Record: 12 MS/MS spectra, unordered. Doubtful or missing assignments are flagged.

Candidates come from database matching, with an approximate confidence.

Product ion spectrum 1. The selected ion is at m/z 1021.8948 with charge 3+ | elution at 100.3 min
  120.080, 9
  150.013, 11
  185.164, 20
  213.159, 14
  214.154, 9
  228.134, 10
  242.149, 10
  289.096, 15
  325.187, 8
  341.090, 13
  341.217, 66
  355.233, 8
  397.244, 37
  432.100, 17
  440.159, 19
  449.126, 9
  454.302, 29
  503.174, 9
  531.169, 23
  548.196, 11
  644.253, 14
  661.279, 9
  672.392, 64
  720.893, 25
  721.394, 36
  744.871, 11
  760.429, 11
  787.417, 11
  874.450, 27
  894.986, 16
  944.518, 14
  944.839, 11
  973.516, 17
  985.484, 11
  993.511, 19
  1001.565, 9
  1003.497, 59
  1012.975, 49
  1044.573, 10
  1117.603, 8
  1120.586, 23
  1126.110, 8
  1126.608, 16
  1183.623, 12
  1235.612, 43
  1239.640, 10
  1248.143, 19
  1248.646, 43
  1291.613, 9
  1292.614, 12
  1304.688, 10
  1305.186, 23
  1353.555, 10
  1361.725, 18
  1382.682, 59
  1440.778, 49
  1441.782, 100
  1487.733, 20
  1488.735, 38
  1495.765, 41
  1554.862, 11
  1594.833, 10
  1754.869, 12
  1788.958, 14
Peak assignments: {"imm(F)": 120.080, "a2": 185.164, "b2": 213.159, "b3": 341.217, "int(QLI)": 355.233, "b4": 454.302, "y12++": 721.394, "y6": 760.429, "y15++": 894.986, "y16++": 944.518, "y18++": 1044.573, "y19-NH3++": 1117.603, "y19++": 1126.110, "y19++ iso1": 1126.608, "y20++": 1183.623, "y21-NH3++": 1239.640, "y21++": 1248.143, "y21++ iso1": 1248.646, "y22++": 1304.688, "y22++ iso1": 1305.186, "y12": 1441.782, "y13": 1554.862, "y15": 1788.958}
What it could be:
1. LVQLIEDYSLVSFIPLN[+0.9840]IQDKESIQR at M+2 (prob. 0.85)
2. another sequence or form (prob. 0.15)
Modified residues: deamidation on N17
Elemental formula: C139H225N33O44
Monoisotopic mass: 3060.6383 Da
Order not fixed by the main ion series: L1-V2, S9-L10, S12-F13, P15-D20, K21-R26

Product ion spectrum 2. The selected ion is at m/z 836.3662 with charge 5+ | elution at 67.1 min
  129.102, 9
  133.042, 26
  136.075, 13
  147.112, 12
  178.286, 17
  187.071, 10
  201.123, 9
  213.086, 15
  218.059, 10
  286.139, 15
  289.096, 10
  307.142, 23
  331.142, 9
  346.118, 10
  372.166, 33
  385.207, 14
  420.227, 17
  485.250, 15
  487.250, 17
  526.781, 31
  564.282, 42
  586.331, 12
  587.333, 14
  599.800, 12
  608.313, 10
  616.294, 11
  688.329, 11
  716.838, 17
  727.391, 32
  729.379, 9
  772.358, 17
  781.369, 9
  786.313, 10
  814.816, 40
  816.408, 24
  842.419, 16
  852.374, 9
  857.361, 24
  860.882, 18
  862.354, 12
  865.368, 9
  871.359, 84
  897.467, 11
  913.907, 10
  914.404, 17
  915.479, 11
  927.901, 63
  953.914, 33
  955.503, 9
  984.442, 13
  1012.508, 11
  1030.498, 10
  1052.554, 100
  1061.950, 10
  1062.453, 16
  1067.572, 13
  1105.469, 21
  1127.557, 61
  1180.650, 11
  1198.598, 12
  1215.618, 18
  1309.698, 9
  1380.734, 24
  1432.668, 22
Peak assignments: {"y1-H2O": 129.102, "imm(C(cam))": 133.042, "imm(Y)": 136.075, "y1": 147.112, "int(EG)": 187.071, "int(LS)": 201.123, "int(GC[+57.0215])": 218.059, "int(LDG)": 286.139, "int(C[+57.0215]Q)": 289.096, "y2": 307.142, "int(IGC[+57.0215])": 331.142, "int(C[+57.0215]QG)": 346.118, "b3": 372.166, "y3": 420.227, "b4": 485.250, "y9++": 526.781, "y10-NH3++": 599.800, "y10++": 608.313, "y11++": 688.329, "y12++": 716.838, "y6": 727.391, "y13-NH3++": 772.358, "b12++": 786.313, "b13++": 814.816, "y7": 842.419, "y14-NH3++": 852.374, "y14++": 860.882, "b14-H2O++": 862.354, "b7": 865.368, "b14++": 871.359, "b15++": 927.901, "y16++": 953.914, "y8": 955.503, "b16++": 984.442, "y9": 1052.554, "y18++": 1061.950, "y18++ iso1": 1062.453, "y19++": 1105.469, "y10-NH3": 1198.598, "y10": 1215.618, "y12": 1432.668}
What it could be:
1. SFHIGC[+57.0215]YKC[+57.0215]EEC[+57.0215]GLLLSSEGEC[+57.0215]QGC[+57.0215]YPLDGHILC[+57.0215]K at M+1 (prob. 0.99)
Modified residues: carbamidomethylation on C6, carbamidomethylation on C9, carbamidomethylation on C12, carbamidomethylation on C22, carbamidomethylation on C25 and carbamidomethylation on C34
Elemental formula: C176H270N48O58S6
Monoisotopic mass: 4175.7978 Da
Order not fixed by the main ion series: S1-H3, G5-Y7, K8-C12, S18-E19, G20-E21, C22-Q23, G30-I32

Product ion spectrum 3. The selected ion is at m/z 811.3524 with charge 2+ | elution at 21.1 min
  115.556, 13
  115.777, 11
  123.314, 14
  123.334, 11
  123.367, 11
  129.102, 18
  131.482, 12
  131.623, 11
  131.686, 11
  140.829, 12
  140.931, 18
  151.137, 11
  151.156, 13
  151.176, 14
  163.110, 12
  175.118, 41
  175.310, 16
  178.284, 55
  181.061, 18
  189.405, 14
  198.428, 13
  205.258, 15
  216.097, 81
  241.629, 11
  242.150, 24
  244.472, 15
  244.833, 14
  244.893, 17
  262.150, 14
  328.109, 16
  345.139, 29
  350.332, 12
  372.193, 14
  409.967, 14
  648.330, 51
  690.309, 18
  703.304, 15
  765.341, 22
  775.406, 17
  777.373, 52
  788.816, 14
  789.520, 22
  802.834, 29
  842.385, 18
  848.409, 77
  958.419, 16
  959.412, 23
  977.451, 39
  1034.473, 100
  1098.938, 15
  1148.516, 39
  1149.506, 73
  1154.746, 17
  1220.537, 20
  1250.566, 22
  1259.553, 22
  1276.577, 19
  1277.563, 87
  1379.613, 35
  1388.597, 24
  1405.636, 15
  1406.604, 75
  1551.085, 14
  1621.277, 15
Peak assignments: {"y1": 175.118, "b2": 216.097, "y2": 262.150, "b3": 345.139, "y6": 648.330, "y7": 777.373, "parent-NH3++": 802.834, "y8": 848.409, "y9": 977.451, "y10": 1034.473, "y11": 1149.506, "y12": 1220.537, "y13-H2O": 1259.553, "y13": 1277.563, "y14-H2O": 1388.597, "y14": 1406.604}
What it could be:
1. SQEGAN[+0.9840]GEAESGELSR (prob. 0.95)
Modified residues: deamidation on N6
Elemental formula: C62H100N20O31
Monoisotopic mass: 1620.6863 Da
Order not fixed by the main ion series: S1-Q2, S11-L14

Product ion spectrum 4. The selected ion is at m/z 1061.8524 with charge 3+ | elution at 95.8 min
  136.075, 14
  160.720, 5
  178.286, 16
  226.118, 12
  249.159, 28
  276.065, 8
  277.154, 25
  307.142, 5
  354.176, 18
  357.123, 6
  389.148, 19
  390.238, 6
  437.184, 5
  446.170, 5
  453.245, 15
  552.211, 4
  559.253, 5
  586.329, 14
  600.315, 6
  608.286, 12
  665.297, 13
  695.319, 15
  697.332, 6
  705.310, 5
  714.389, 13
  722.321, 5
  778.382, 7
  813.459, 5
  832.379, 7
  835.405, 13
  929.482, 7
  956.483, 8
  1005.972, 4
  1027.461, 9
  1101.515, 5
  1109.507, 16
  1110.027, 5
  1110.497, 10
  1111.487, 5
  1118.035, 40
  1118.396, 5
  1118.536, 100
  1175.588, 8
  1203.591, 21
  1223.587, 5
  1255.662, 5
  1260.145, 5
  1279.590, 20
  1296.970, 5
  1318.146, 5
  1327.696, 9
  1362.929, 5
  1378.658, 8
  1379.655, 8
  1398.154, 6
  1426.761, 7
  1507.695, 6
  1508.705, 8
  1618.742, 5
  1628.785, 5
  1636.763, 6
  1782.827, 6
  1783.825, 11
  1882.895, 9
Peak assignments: {"imm(Y)": 136.075, "int(PQ)": 226.118, "a2": 249.159, "int(C[+57.0215]D)": 276.065, "b2": 277.154, "y2": 307.142, "int(PQQ)": 354.176, "int(LC[+57.0215]D)": 389.148, "b3": 390.238, "int(YLC[+57.0215])": 437.184, "int(C[+57.0215]DIG)": 446.170, "int(PQQV)": 453.245, "int(YLC[+57.0215]D)": 552.211, "int(PQQVF)": 600.315, "y5": 608.286, "b5": 665.297, "y6": 695.319, "b6": 778.382, "y7": 832.379, "b7": 835.405, "y17++": 1005.972, "y19-H2O++": 1109.507, "y19-NH3++": 1110.027, "y19++": 1118.536, "y21++": 1203.591, "y11": 1279.590, "y12": 1378.658, "y12 iso1": 1379.655, "y13": 1507.695, "y13 iso1": 1508.705, "y14-H2O": 1618.742, "y14": 1636.763, "y15": 1783.825, "y16": 1882.895}
What it could be:
1. IYLC[+57.0215]DIGIPQQVFQ[+0.9840]EVGINYHSPFGC[+57.0215]K (prob. 0.65)
2. IYLC[+57.0215]DIGIPQQ[+0.9840]VFQEVGINYHSPFGC[+57.0215]K (prob. 0.15)
3. IYLC[+57.0215]DIGIPQQVFQEVGINYHSPFGC[+57.0215]K at M+1 (prob. 0.10)

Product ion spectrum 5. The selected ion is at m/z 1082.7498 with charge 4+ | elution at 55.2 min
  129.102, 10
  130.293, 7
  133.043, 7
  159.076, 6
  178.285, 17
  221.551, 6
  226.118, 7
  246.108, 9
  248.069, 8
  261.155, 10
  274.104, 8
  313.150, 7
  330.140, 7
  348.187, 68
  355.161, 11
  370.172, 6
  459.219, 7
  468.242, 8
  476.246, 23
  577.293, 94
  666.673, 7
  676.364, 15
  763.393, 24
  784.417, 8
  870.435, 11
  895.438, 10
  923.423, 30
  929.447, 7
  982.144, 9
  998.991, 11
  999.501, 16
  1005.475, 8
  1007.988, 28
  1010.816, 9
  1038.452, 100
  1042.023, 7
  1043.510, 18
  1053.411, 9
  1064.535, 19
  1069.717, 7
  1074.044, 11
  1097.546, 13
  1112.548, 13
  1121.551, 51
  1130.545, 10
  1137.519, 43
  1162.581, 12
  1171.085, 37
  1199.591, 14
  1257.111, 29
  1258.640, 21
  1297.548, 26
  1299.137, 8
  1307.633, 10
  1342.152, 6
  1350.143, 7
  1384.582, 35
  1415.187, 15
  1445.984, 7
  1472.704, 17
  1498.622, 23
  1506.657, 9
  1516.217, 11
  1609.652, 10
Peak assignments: {"y1-H2O": 129.102, "imm(C(cam))": 133.043, "b2": 159.076, "int(PQ)": 226.118, "b3": 246.108, "int(SC[+57.0215])": 248.069, "y2": 261.155, "int(GDT)": 274.104, "int(SQN)": 330.140, "y3": 348.187, "int(PQE)": 355.161, "y4-NH3": 459.219, "int(PQEL)": 468.242, "y4": 476.246, "y5": 577.293, "y6": 676.364, "y7": 763.393, "y8": 923.423, "b19-H2O++": 998.991, "b19-H2O++ iso1": 999.501, "b19++": 1007.988, "b29+++": 1010.816, "y9": 1038.452, "b10": 1043.510, "b20++": 1064.535, "b11-H2O": 1112.548, "b21++": 1121.551, "b11": 1130.545, "y10": 1137.519, "b22-NH3++": 1162.581, "b22++": 1171.085, "b23++": 1199.591, "b24++": 1257.111, "b12": 1258.640, "y11": 1297.548, "b25++": 1307.633, "b26-H2O++": 1342.152, "y12": 1384.582, "b27++": 1415.187, "y13": 1498.622, "y14-NH3": 1609.652}
What it could be:
1. SASPC[+57.0215]IADKISKPQELSSDLNVGDTSQNSC[+57.0215]VDC[+57.0215]SVTQSNK at M+1 (prob. 0.95)
Modified residues: carbamidomethylation on C5, carbamidomethylation on C30 and carbamidomethylation on C33
Elemental formula: C173H288N52O71S3
Monoisotopic mass: 4325.9686 Da
Order not fixed by the main ion series: S1-A2, P4-I10, P13-D19, S26-Q27, N39-K40

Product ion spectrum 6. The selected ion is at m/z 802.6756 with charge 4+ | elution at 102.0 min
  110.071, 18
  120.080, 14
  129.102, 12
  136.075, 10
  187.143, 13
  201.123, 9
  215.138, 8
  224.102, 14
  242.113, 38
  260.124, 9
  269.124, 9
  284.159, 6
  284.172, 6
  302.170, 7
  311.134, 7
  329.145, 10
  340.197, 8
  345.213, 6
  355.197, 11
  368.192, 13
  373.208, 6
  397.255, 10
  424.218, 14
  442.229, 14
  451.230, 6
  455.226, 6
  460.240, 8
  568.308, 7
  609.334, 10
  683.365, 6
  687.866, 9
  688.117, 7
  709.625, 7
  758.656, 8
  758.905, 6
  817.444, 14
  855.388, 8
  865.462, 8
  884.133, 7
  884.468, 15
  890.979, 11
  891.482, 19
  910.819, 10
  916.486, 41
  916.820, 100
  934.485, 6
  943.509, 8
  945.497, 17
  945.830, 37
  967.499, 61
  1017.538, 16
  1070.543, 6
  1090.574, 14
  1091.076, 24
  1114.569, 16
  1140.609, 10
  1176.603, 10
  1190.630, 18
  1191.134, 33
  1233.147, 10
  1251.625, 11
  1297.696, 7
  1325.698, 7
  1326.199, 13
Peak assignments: {"imm(H)": 110.071, "imm(F)": 120.080, "y1-H2O": 129.102, "b3-H2O": 242.113, "b3": 260.124, "int(PGGG)": 269.124, "int(STL-H2O)": 284.159, "y2": 284.172, "int(STL)": 302.170, "a4": 345.213, "b4-H2O": 355.197, "int(PGGGV)": 368.192, "b4": 373.208, "y3": 397.255, "b5-H2O": 442.229, "b5": 460.240, "y5": 609.334, "y24+++": 884.133, "y24+++ iso1": 884.468, "y25+++": 916.486, "y25+++ iso1": 916.820, "y16++": 943.509, "y26+++": 945.497, "y26+++ iso1": 945.830, "y8": 967.499, "y18++": 1090.574, "y18++ iso1": 1091.076, "y9": 1114.569, "y20++": 1190.630, "y20++ iso1": 1191.134, "y10": 1251.625, "y24++": 1325.698, "y24++ iso1": 1326.199}
What it could be:
1. ASTLSPGGGVTVFFHAIISLHFPFNPDLHK at M+1 (prob. 0.90)
Modified residues: none
Elemental formula: C152H224N38O39
Monoisotopic mass: 3205.6713 Da
Order not fixed by the main ion series: A1-T3, G7-V10, T11-V12, H15-L20, P23-N25, P26-D27, H29-K30

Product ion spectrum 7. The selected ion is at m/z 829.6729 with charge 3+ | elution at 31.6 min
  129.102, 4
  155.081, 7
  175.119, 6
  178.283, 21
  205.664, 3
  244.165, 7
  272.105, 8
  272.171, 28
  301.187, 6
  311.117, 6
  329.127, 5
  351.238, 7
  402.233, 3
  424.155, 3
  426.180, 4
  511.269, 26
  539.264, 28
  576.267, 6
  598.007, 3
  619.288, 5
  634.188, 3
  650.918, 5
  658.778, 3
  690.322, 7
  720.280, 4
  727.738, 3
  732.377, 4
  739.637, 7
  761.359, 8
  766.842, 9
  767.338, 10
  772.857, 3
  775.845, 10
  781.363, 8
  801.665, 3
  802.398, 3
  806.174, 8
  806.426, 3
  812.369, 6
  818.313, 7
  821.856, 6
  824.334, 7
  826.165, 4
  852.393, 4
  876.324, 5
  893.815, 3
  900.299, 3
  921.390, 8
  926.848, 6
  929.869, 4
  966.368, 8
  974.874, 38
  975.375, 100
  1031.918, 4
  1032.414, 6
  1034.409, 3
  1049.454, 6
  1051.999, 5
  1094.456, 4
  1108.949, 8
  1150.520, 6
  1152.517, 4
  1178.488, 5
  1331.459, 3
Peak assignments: {"y1-H2O": 129.102, "y2": 244.165, "b2": 272.105, "y3": 301.187, "b3-H2O": 311.117, "b3": 329.127, "y4": 402.233, "b4": 426.180, "a5": 511.269, "b5": 539.264, "y6": 619.288, "y7": 690.322, "y8": 761.359, "y14++": 818.313, "b8": 852.393, "y9": 921.390, "y17-NH3++": 966.368, "y17++": 974.874, "y10-NH3": 1032.414, "y10": 1049.454, "y11": 1178.488}
What it could be:
1. C[+39.9949]KGPLPTDC[+57.0215]C[+57.0215]HEQC[+57.0215]AAGC[+57.0215]TGPK (prob. 0.75)
2. another sequence or form (prob. 0.25)

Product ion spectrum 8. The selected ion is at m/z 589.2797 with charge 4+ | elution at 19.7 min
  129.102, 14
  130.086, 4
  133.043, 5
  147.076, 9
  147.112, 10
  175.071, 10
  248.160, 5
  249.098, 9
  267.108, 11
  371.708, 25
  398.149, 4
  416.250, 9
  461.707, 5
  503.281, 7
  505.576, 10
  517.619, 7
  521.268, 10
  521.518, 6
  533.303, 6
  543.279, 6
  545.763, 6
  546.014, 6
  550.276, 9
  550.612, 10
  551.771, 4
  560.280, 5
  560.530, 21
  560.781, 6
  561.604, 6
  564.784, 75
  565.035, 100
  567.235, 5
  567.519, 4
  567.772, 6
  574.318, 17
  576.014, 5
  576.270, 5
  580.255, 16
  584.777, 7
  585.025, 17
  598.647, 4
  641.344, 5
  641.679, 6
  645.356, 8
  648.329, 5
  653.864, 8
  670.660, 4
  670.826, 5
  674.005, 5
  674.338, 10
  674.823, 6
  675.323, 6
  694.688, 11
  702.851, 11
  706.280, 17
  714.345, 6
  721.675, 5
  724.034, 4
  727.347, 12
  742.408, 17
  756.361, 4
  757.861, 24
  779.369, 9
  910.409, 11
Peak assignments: {"y1-H2O": 129.102, "y1-NH3": 130.086, "imm(C(cam))": 133.043, "a2": 147.076, "y1": 147.112, "b2": 175.071, "y2": 248.160, "y8++": 371.708, "y4": 416.250, "y5": 503.281, "y19++++": 545.763, "y19++++ iso1": 546.014, "y15+++": 550.276, "y15+++ iso1": 550.612, "parent-H3PO4++++": 564.784, "parent-H3PO4++++ iso1": 565.035, "y20++++": 567.519, "y20++++ iso1": 567.772, "y6": 574.318, "parent-H2O++++": 584.777, "parent-NH3++++": 585.025, "y7": 645.356, "y13-H3PO4++": 653.864, "y18+++": 674.005, "y18+++ iso1": 674.338, "b11++": 674.823, "b11++ iso1": 675.323, "y13++": 702.851, "b6": 706.280, "b12-H2O++": 714.345, "y19+++": 727.347, "y8": 742.408, "y20+++": 756.361, "b13-H3PO4++": 757.861}
What it could be:
1. SSC[+57.0215]KENPFNRKPS[+79.9663]PAASPATK (prob. 0.70)
2. another sequence or form (prob. 0.30)

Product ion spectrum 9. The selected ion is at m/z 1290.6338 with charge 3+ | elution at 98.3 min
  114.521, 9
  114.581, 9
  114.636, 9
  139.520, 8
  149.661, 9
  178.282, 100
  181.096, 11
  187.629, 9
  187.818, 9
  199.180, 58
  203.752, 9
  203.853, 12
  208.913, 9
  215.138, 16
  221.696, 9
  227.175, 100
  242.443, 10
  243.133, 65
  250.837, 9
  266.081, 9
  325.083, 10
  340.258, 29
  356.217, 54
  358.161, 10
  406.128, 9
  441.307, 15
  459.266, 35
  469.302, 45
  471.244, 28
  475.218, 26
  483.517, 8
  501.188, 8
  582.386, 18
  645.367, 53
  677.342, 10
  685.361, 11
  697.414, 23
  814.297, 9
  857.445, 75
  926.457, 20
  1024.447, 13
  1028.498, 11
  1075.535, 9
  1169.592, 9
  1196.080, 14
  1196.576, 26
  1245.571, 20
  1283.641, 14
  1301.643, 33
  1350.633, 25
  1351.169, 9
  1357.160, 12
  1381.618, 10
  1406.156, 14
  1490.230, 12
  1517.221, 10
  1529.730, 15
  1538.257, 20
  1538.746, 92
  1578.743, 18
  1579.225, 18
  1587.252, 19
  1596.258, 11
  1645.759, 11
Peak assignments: {"a2": 199.180, "int(LE-CO)": 215.138, "b2": 227.175, "int(LE)": 243.133, "b3": 340.258, "int(ILE)": 356.217, "int(ELD)": 358.161, "a4": 441.307, "y5": 459.266, "b4": 469.302, "int(LELD)": 471.244, "int(PTFE)": 475.218, "b5": 582.386, "y7": 645.367, "int(PIPTHM)": 677.342, "b6": 697.414, "y9": 857.445, "y10-H3PO4": 926.457, "y10": 1024.447, "y22-H3PO4++": 1028.498, "y13-H3PO4": 1169.592, "y25-H3PO4++": 1196.080, "y25-H3PO4++ iso1": 1196.576, "y14-H3PO4": 1283.641, "y14": 1381.618, "y31-H3PO4++": 1538.257, "y31++": 1587.252}
What it could be:
1. LILELDPTFEPIPTHMNALGSQANGSVS[+79.9663]PDSVGGGLR (prob. 0.90)
Modified residues: phosphorylation on S28
Elemental formula: C165H266N45O58PS
Monoisotopic mass: 3868.8707 Da
Order not fixed by the main ion series: P7-A23, N24-V27, P29-D30, S31-V32, G33-R37

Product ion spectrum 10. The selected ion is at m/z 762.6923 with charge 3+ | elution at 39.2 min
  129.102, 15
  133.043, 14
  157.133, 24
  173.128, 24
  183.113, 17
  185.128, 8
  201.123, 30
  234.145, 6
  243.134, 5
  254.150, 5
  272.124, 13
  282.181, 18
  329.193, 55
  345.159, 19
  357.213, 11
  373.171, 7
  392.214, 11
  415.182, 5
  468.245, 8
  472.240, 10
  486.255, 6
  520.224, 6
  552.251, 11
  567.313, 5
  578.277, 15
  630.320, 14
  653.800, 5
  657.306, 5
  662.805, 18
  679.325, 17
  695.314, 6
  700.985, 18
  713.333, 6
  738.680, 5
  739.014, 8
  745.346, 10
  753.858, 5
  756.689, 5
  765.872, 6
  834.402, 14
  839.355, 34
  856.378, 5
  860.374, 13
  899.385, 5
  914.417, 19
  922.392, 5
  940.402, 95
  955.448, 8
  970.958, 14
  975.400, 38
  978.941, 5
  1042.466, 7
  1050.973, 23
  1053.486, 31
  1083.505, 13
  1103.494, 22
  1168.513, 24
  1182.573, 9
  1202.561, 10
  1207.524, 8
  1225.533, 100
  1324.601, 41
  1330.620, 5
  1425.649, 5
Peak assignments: {"imm(C(cam))": 133.043, "a2": 157.133, "b2": 185.128, "int(VDG)": 272.124, "y3": 329.193, "b3": 345.159, "y10++": 552.251, "y6": 630.320, "y12-NH3++": 657.306, "y18+++": 700.985, "y19+++": 738.680, "y19+++ iso1": 739.014, "y7": 745.346, "parent-NH3+++": 756.689, "y14++": 765.872, "y15++": 834.402, "b7": 856.378, "y8": 860.374, "y16++": 914.417, "b8": 955.448, "y17++": 970.958, "y9": 975.400, "b17++": 978.941, "y18-NH3++": 1042.466, "y18++": 1050.973, "b9": 1083.505, "y10": 1103.494, "b10": 1182.573, "y11": 1202.561, "y12": 1330.620}
What it could be:
1. ALC[+57.0215]LC[+57.0215]HTVQVKDDDSVDGPR at M+1 (prob. 0.99)
Modified residues: carbamidomethylation on C3 and carbamidomethylation on C5
Elemental formula: C93H153N29O34S2
Monoisotopic mass: 2284.0576 Da
Order not fixed by the main ion series: S15-D17, G18-R20

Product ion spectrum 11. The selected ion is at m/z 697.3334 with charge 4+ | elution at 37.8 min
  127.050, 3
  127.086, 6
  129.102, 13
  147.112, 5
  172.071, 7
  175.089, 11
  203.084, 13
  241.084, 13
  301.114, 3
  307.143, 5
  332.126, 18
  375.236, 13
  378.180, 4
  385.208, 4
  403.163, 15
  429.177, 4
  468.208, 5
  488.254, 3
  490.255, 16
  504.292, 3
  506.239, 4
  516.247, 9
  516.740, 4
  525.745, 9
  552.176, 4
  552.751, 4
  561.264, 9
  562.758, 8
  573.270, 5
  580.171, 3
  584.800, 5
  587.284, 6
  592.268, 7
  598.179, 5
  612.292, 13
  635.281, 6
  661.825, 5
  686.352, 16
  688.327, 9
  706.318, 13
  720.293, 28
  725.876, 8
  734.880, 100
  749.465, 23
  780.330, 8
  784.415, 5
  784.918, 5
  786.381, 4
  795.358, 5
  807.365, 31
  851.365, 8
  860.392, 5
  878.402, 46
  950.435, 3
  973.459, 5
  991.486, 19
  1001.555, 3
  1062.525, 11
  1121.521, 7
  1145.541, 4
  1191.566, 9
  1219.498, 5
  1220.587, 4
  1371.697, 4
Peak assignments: {"y1-H2O": 129.102, "y1": 147.112, "b2": 172.071, "b3": 301.114, "y7++": 375.236, "int(PPGTD)": 468.208, "y14+++": 490.255, "int(PHGLV)": 504.292, "b11-H3PO4++": 525.745, "b12-H3PO4++": 561.264, "y13++": 686.352, "y14-H2O++": 725.876, "y14++": 734.880, "y7": 749.465, "y15++": 784.415, "y15++ iso1": 784.918, "b8-H3PO4": 795.358, "y9": 1001.555, "b12-H3PO4": 1121.521, "b12": 1219.498, "b13-H3PO4": 1220.587, "y13": 1371.697}
What it could be:
1. GNEEKPAS[+79.9663]PSAAVPPGTDHDPHGLVVK (prob. 0.75)
2. GNEEKPASPS[+79.9663]AAVPPGTDHDPHGLVVK (prob. 0.10)
3. another sequence or form (prob. 0.15)
The site of the modification is ambiguous.

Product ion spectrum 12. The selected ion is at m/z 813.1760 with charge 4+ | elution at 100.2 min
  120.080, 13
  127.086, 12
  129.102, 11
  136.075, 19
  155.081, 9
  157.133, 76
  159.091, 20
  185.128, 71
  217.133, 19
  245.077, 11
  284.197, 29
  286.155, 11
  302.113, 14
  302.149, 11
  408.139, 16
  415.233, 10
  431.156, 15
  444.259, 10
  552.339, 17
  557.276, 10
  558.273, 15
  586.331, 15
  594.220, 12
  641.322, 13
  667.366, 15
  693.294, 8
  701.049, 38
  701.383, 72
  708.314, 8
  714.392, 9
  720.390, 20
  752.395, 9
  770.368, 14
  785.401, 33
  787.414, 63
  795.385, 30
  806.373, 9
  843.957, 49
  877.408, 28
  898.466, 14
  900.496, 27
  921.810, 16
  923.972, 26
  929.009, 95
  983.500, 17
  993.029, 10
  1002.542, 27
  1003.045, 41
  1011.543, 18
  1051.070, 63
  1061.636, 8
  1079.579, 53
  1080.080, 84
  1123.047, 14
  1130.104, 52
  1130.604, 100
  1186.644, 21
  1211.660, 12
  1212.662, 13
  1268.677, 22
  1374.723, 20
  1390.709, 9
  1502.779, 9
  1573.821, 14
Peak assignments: {"imm(F)": 120.080, "int(GP-CO)": 127.086, "y1-H2O": 129.102, "imm(Y)": 136.075, "int(GP)": 155.081, "a2": 157.133, "imm(W)": 159.091, "b2": 185.128, "int(DE)": 245.077, "b3": 284.197, "int(VW)": 286.155, "int(WD)": 302.113, "int(GPF)": 302.149, "int(DEY)": 408.139, "int(PFGL)": 415.233, "int(WDE)": 431.156, "int(WDEY)": 594.220, "y5": 641.322, "y18+++": 701.049, "y18+++ iso1": 701.383, "y6": 770.368, "y13++": 787.414, "y14++": 843.957, "b7": 877.408, "y7": 898.466, "y15++": 900.496, "y16++": 929.009, "y17++": 1002.542, "y17++ iso1": 1003.045, "y8": 1011.543, "y18++": 1051.070, "y19++": 1079.579, "y19++ iso1": 1080.080, "y20++": 1130.104, "y20++ iso1": 1130.604, "y21++": 1186.644, "y10": 1211.660, "y10 iso1": 1212.662, "y11": 1374.723, "y12": 1502.779, "y13": 1573.821}
What it could be:
1. AIVWDEYLTGPFGLIAQYSLLKEHEVEK at M+1 (prob. 0.99)
Modified residues: none
Elemental formula: C153H230N34O44
Monoisotopic mass: 3247.6805 Da
Order not fixed by the main ion series: A1-I2, W4-Y7, S19-L20, H24-K28

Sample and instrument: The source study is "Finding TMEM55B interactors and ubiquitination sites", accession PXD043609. Biological source: Homo sapiens. The study asks how the lysosomal protein TMEM55B coordinates cellular responses to oxidative stress. GFP-tagged TMEM55B (wild type or the PPXY-motif mutant P66A) was immunoprecipitated from U2OS cells treated with or without sodium arsenite, and the interactors and ubiquitination sites of TMEM55B were identified by mass spectrometry. Conditions of this sample: strain: U2OS; material: cells; genotype: overexpression of TMEM55B-GFP; extract: GFP immunoprecipitation, gel bands. Proteins were subjected to digestion with trypsin. Spectra were recorded on Orbitrap Fusion Lumos using HCD fragmentation.